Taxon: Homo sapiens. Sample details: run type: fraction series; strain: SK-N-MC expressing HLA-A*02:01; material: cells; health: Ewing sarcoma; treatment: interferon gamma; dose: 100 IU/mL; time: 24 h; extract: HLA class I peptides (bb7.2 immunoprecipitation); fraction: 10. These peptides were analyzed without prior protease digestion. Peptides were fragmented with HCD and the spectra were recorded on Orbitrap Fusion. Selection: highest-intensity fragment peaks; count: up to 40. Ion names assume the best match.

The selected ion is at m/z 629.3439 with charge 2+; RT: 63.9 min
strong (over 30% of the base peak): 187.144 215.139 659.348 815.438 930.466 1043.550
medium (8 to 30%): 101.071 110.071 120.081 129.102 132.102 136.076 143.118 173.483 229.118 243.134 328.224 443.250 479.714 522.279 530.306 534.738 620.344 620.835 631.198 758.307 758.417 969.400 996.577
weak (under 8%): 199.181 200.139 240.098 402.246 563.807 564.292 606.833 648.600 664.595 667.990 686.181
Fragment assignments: 101.071 -> imm Q, 132.102 -> y1, 187.144 -> a2, 215.139 -> b2, 229.118 -> y2-NH3, 328.224 -> b3, 402.246 -> y3, 443.250 -> b4, 522.279 -> y9 2+, 530.306 -> y4, 620.344 -> precursor-H2O 2+, 620.835 -> precursor-NH3 2+, 659.348 -> y5, 758.417 -> y6, 815.438 -> y7, 930.466 -> y8, 1043.550 -> y9
Match: TLLDGVEQRNL 0.99
Elemental formula: C53H92N16O19; Precursor mass error: +0.6 ppm; Explained intensity: 67%; Cleavages seen: 8 of 10; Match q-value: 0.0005; Precursor neutral mass: 1256.673 Da